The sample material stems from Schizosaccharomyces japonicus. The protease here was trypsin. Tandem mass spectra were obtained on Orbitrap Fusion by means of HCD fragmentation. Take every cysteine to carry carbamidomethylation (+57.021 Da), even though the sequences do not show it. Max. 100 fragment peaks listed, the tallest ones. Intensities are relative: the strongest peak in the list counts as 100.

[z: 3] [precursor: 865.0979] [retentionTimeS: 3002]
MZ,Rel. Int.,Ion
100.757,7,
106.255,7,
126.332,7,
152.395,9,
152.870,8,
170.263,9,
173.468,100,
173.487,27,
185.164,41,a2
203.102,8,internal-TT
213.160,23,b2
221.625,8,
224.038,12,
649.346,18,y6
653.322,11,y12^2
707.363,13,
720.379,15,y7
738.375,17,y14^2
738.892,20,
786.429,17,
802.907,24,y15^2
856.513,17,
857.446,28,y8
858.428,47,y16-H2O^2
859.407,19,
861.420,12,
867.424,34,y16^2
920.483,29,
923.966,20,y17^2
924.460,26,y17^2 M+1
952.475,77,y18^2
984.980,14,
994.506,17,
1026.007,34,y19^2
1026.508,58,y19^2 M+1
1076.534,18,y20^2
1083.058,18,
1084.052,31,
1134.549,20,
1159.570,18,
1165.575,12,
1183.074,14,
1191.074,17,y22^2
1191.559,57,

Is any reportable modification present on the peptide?
Reportable modification: yes; oxidation on M13.

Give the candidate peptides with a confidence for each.
VINDTFGIEEGLM[+15.9949]TTVHATTATQK
Estimated probability: 0.99